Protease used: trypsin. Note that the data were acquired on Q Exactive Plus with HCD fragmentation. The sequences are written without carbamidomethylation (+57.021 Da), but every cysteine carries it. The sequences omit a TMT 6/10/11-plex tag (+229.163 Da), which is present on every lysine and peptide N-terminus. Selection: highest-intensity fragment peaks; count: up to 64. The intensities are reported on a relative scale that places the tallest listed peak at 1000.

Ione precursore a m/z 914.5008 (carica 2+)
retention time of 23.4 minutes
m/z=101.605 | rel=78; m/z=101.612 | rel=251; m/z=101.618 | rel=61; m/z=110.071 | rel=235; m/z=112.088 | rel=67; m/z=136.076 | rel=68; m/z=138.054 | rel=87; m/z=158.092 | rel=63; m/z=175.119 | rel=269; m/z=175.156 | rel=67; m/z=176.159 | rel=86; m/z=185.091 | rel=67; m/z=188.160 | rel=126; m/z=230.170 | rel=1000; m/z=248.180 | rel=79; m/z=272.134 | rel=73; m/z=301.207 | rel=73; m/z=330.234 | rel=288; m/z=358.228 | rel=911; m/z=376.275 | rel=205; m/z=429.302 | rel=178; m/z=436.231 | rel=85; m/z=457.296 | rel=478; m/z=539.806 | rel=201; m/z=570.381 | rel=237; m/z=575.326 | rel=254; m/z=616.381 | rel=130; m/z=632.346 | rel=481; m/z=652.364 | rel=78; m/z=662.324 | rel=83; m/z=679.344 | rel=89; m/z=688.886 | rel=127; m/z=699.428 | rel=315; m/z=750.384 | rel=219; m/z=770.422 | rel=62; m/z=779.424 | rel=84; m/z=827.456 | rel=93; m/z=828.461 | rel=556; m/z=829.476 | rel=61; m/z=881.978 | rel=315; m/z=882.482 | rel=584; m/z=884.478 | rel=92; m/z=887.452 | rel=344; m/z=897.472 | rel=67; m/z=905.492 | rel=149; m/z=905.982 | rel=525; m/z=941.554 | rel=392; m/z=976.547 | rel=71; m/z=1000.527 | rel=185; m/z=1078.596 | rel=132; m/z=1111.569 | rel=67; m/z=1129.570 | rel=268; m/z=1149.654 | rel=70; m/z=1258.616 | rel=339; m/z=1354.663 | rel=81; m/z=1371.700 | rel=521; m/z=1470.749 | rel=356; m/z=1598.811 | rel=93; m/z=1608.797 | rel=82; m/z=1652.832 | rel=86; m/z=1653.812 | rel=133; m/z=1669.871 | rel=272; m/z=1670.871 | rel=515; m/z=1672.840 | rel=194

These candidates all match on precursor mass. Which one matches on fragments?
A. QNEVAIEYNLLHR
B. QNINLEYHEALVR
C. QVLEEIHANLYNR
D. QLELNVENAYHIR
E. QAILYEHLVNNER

C (QVLEEIHANLYNR).

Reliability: 0.99
Explained peaks:
110.071: H immonium
112.088: R-NH3 immonium
136.076: Y immonium
158.092: y1-NH3
175.119: y1
230.170: tag ion
272.134: y2-NH3
330.234: a1
358.228: b1
429.302: a2
436.231: internal IHAN
457.296: b2
539.806: b7++
570.381: b3
575.326: b8++
632.346: b9++
662.324: y5-NH3
679.344: y5
688.886: b10++
699.428: b4
750.384: y6
770.422: b11++
827.456: b12++
828.461: b5
887.452: y7
905.492: parent-H2O++
905.982: parent-NH3++
941.554: b6
1000.527: y8
1078.596: b7
1111.569: y9-H2O
1129.570: y9
1149.654: b8
1258.616: y10
1354.663: y11-NH3
1371.700: y11
1470.749: y12